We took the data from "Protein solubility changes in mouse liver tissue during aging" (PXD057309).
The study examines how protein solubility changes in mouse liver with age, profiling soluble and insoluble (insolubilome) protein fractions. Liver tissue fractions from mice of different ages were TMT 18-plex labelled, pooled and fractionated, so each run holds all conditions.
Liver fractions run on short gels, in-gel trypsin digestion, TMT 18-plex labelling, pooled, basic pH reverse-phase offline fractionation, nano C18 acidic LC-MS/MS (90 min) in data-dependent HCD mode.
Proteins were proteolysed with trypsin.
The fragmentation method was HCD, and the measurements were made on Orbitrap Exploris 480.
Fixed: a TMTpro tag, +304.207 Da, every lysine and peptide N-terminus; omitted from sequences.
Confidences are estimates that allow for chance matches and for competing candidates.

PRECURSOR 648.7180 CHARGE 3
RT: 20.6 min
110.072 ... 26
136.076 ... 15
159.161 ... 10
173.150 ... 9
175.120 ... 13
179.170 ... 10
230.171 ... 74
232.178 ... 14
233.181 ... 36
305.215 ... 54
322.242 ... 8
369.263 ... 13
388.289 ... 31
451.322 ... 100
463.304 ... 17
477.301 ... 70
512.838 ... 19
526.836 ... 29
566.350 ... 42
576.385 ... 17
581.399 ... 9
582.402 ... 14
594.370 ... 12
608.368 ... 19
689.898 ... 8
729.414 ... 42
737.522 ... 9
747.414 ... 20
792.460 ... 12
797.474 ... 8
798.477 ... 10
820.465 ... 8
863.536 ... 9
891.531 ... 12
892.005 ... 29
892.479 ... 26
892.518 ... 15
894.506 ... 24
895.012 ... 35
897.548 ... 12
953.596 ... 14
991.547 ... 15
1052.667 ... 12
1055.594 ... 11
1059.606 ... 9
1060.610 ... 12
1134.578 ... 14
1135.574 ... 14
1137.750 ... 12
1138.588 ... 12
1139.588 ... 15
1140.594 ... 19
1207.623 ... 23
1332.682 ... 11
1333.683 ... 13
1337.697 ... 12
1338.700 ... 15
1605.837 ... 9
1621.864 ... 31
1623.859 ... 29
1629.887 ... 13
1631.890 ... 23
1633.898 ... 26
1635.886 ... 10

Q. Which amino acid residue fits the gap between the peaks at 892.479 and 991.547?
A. With a residue mass of 99.068, valine (V) matches the gap of 99.068.

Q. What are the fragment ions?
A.
| m/z | ion |
|---|---|
| 451.322 | y1 |
| 477.301 | b3 2+ |
| 305.215 | whole tag |
| 729.414 | y3 |
| 566.350 | y2 |
| 526.836 | b4 2+ |
| 892.479 | y4 |
| 1207.623 | y7 |
| 747.414 | b7 2+ |
| 608.368 | b5 2+ |
| 136.076 | imm. Y |
| 991.547 | y5 |
| 953.596 | b3 |
| 369.263 | b1 2+ |
| 1052.667 | b4 |
| 737.522 | b1 |
| 689.898 | b6 2+ |

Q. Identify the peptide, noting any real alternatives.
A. KSEVYYDK
Confidence: confident, 99%
Not ruled out: none